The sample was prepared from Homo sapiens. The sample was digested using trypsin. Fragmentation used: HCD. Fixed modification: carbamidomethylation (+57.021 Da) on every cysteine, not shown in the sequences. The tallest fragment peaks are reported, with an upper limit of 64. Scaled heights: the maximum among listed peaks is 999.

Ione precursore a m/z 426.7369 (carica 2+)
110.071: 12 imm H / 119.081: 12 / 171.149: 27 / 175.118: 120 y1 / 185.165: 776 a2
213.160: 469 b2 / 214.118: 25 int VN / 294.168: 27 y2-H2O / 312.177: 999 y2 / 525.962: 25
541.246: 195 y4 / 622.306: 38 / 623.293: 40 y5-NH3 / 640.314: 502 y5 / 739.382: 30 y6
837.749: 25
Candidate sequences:
1. LVVNN[+0.9840]HR, 95%
PTMs: deamidation on N5 | Bonds covered: 5 of 6 | Residues whose order the peaks leave open: N4-N5